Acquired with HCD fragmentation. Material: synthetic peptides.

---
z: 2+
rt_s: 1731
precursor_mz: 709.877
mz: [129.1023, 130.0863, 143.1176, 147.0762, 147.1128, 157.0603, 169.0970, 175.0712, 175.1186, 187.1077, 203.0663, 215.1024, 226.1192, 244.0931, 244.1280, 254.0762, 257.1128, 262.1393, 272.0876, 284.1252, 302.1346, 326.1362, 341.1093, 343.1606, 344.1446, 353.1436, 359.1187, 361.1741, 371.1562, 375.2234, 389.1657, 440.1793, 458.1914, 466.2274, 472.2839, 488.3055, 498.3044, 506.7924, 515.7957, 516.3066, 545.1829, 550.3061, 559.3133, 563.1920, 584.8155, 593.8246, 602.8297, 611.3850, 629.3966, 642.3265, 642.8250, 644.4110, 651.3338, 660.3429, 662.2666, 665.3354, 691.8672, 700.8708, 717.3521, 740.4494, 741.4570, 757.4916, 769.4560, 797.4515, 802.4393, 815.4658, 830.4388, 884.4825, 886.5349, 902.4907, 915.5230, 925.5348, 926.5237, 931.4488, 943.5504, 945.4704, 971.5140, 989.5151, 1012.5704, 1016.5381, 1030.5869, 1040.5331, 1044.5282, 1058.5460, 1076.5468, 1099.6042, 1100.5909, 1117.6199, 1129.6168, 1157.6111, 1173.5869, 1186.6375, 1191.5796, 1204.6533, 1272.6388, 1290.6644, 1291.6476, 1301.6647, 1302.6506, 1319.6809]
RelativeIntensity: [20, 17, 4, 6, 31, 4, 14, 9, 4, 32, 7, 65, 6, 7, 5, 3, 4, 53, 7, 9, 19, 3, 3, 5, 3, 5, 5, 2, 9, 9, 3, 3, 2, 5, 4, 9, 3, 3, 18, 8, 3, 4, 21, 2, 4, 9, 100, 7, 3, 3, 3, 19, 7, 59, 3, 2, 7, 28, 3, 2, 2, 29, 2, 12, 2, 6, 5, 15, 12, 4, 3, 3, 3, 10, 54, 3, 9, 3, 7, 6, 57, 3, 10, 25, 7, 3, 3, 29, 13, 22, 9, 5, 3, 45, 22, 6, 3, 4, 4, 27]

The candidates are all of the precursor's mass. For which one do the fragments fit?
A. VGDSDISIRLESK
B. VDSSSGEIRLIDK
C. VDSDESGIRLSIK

Which one? B, VDSSSGEIRLIDK.

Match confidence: 99%
Identified fragments: 602.8297 -> y11^2, 215.1024 -> b2, 660.3429 -> y12^2, 1030.5869 -> y9, 943.5504 -> y8, 262.1393 -> y2, 1204.6533 -> y11, 187.1077 -> a2, 147.1128 -> y1, 1117.6199 -> y10, 757.4916 -> y6, 700.8708 -> p-18^2, 1319.6809 -> y12, 1157.6111 -> b11, 1272.6388 -> b12, 559.3133 -> y10^2, 129.1023 -> y1-18, 644.4110 -> y5, 302.1346 -> b3, 515.7957 -> y9^2, 130.0863 -> y1-17, 1129.6168 -> a11, 886.5349 -> y7, 931.4488 -> b9, 1044.5282 -> b10, 375.2234 -> y3, 284.1252 -> b3-18, 371.1562 -> b4-18, 593.8246 -> y11-18^2, 488.3055 -> y4, 175.0712 -> internal-SS, 203.0663 -> internal-DS, 651.3338 -> y12-18^2, 1012.5704 -> y9-18, 1016.5381 -> a10, 147.0762 -> internal-SS-28, 244.1280 -> y2-18, 1186.6375 -> y11-18, 466.2274 -> b9^2, 472.2839 -> y8^2, 157.0603 -> internal-SS-18, 1302.6506 -> y12-17, 1301.6647 -> y12-18, 550.3061 -> y10-18^2, 926.5237 -> y8-17, 1100.5909 -> y10-17, 498.3044 -> internal-RLID, 389.1657 -> b4, 506.7924 -> y9-18^2, 1099.6042 -> y10-18, 662.2666 -> b7, 458.1914 -> b5-18, 361.1741 -> a4